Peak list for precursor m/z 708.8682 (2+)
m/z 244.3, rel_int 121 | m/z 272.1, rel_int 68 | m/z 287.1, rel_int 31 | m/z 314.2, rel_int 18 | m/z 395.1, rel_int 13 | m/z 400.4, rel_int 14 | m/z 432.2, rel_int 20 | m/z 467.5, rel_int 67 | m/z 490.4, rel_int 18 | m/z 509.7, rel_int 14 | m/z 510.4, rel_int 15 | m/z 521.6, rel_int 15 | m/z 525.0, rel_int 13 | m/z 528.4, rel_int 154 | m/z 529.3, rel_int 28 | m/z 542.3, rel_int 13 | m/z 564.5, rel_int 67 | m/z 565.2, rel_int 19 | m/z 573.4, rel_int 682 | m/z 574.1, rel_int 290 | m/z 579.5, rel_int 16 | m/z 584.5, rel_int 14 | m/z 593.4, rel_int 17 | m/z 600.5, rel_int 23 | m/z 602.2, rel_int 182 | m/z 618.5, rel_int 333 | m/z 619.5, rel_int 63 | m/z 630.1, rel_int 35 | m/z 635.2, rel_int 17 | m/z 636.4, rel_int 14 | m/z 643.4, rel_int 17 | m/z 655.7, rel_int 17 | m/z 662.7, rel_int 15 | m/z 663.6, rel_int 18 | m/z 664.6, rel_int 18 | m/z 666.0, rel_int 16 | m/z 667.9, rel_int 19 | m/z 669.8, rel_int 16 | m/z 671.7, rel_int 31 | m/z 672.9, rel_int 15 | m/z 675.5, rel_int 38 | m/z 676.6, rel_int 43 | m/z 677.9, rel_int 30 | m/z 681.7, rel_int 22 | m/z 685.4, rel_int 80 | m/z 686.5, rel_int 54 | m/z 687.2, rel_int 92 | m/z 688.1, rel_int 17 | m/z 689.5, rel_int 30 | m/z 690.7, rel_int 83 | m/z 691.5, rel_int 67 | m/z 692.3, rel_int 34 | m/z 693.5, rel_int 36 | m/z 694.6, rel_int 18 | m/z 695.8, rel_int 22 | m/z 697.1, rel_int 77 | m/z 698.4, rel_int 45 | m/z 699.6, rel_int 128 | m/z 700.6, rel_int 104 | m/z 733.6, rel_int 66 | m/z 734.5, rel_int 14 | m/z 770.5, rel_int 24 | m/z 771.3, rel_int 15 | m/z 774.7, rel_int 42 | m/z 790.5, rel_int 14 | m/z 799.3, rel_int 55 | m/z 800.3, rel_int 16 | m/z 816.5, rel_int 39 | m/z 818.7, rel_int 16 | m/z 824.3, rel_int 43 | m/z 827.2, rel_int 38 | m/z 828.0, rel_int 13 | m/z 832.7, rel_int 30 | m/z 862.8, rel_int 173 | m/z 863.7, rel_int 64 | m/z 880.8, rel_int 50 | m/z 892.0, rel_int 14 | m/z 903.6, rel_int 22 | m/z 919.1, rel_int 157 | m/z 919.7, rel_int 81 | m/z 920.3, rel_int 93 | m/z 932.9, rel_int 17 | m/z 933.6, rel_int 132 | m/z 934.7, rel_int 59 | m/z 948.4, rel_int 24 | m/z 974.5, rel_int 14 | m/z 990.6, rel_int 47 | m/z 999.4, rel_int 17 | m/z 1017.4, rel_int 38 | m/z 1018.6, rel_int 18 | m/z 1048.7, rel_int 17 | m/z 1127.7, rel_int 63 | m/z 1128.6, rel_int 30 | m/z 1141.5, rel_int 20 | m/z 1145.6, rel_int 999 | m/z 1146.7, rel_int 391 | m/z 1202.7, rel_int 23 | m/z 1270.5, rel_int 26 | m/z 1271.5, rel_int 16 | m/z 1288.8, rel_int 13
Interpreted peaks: 244.3 a2, 272.1 b2, 573.4 y9++, 600.5 y4-H2O, 618.5 y4, 619.5 y4 iso1, 630.1 y10++, 699.6 p-H2O++, 733.6 y5, 734.5 y5 iso1, 799.3 b7, 800.3 b7 iso1, 832.7 y6, 933.6 y7, 934.7 y7 iso1, 1127.7 y9-H2O, 1145.6 y9, 1146.7 y9 iso1, 1270.5 b10, 1271.5 b10 iso1
Leading candidate: (cam)-TLPDTVDWREK
Posterior probability: 80%

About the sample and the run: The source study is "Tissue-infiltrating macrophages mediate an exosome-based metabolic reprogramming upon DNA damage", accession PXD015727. The sample is from Mus musculus. Conditions of this sample: run type: fraction series; material: bone marrow-derived macrophage conditioned medium; medium: serum-free medium; time: 24 hours culture; extract: SDS-PAGE gel slices, in-gel trypsin digest. Cleaved with trypsin. Instrument of acquisition: LTQ Orbitrap. The fragment scans are low resolution (about ±0.5 m/z).